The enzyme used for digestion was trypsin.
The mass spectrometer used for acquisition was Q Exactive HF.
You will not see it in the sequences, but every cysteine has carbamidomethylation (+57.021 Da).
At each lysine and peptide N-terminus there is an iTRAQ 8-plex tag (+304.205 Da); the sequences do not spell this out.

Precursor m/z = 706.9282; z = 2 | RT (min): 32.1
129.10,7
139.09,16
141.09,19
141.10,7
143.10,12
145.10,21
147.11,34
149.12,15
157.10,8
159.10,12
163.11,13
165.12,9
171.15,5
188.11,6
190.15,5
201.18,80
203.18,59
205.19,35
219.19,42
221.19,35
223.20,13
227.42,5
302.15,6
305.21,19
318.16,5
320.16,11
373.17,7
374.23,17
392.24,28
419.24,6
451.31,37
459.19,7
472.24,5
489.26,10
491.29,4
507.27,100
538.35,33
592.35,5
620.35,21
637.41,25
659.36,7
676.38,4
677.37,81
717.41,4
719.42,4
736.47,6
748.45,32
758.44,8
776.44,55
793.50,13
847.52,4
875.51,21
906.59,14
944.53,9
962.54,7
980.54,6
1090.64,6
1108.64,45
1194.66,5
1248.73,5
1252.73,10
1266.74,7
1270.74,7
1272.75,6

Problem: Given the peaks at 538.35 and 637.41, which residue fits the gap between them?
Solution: The match is valine (V): gap 99.06, residue mass 99.07.

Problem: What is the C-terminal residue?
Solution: That is lysine (K).

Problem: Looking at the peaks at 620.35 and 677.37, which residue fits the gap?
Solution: Measured gap 57.02 versus residue mass 57.02: a match to glycine (G).

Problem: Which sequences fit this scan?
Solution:
1. SDLGVVSK	0.99

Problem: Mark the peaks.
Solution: 129.10 (int GV-CO); 157.10 (int GV); 305.21 (whole tag); 392.24 (b1); 451.31 (y1); 489.26 (b2-H2O); 507.27 (b2); 538.35 (y2); 592.35 (a3); 620.35 (b3); 637.41 (y3); 659.36 (b4-H2O); 677.37 (b4); 748.45 (a5); 776.44 (b5); 793.50 (y5); 847.52 (a6); 875.51 (b6); 906.59 (y6); 944.53 (b7-H2O); 962.54 (b7)